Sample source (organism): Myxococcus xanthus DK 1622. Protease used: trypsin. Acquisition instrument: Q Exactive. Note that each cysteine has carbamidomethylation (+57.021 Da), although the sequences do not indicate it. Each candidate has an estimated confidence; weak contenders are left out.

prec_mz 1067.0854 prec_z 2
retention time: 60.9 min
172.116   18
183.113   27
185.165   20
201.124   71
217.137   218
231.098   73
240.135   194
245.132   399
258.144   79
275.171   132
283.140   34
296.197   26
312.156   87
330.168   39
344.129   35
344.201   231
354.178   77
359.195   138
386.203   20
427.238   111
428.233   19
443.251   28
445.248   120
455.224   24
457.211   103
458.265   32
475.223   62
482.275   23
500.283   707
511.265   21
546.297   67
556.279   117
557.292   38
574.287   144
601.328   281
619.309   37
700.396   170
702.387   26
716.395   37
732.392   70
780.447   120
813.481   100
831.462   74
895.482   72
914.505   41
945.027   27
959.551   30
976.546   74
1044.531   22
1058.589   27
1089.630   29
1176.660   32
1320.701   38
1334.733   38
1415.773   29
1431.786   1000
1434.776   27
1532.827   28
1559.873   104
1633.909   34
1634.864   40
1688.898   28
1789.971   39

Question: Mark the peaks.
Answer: 275.171 [y3]; 500.283 [y5]; 601.328 [y6]; 700.396 [y7]; 813.481 [y8]; 976.546 [y9]; 1089.630 [y10]; 1176.660 [y11]; 1334.733 [y13]; 1431.786 [y14]; 716.395 [y14++]; 1559.873 [y15]; 780.447 [y15++]; 1789.971 [y17]; 895.482 [y17++]; 945.027 [y18++]; 245.132 [b2]; 344.201 [b3]; 445.248 [b4]; 574.287 [b5]; 702.387 [b6]; 1044.531 [b10]; 1320.701 [b12]; 1532.827 [b14]; 1633.909 [b15]; 201.124 [y2-NH3]; 258.144 [y3-NH3]; 386.203 [y4-NH3]; 427.238 [b4-H2O]; 556.279 [b5-H2O]; 1415.773 [b13-H2O]; 217.137 [a2]; 546.297 [a5]; 231.098 [internal-TE]; 283.140 [internal-PQG]; 312.156 [internal-VTE-H2O]; 330.168 [internal-VTE]; 354.178 [internal-PQGA]; 359.195 [internal-TEK]; 443.251 [internal-LVTE]; 619.309 [internal-PTGSLY]

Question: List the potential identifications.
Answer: MLVTEKPTGSLYIVTPQGAK, 0.99

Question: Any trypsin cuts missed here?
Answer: There are none.